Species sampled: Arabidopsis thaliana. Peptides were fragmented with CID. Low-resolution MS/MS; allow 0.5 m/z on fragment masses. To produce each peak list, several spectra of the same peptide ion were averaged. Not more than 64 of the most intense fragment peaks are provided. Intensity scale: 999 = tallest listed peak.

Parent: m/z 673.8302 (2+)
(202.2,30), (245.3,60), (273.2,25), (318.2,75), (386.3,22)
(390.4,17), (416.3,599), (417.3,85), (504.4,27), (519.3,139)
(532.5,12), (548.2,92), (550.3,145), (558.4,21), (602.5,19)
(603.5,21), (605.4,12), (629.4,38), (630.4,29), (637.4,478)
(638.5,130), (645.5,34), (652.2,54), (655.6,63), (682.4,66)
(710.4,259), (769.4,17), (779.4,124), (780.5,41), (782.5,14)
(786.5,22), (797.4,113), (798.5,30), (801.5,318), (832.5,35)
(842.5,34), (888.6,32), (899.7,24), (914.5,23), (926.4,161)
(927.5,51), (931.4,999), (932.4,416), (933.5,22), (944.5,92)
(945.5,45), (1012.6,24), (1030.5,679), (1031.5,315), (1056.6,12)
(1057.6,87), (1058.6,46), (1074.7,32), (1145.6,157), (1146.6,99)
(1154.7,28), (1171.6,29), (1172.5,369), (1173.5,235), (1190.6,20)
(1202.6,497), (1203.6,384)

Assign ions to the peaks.
550.3 [y4], 637.4 [y5], 931.4 [y7], 1030.5 [y8], 1145.6 [y9], 202.2 [b1], 416.3 [b3], 710.4 [b5], 797.4 [b6], 944.5 [b7], 1057.6 [b8], 1172.5 [b9], 273.2 [y2-17], 914.5 [y7-17], 1012.6 [y8-18], 779.4 [b6-18], 926.4 [b7-18], 1154.7 [b9-18], 519.3 [a4], 682.4 [a5], 417.3 [b3+i], 638.5 [y5+i], 780.5 [b6-18+i], 798.5 [b6+i], 927.5 [b7-18+i], 932.4 [y7+i], 945.5 [b7+i], 1031.5 [y8+i], 1058.6 [b8+i], 1146.6 [y9+i], 1173.5 [b9+i]

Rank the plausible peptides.
[iTRAQ4plex]-GDVMYSFLDR [99%]

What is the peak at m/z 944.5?
The signal at m/z 944.5 corresponds to b7, namely the first 7 residues (GDVMYSF), charge 1+.

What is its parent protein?
Large ribosomal subunit protein uL5c (RPL5, O04603), residues 148 to 157.

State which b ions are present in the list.
b1, b3, b5, b6, b7, b8 and b9.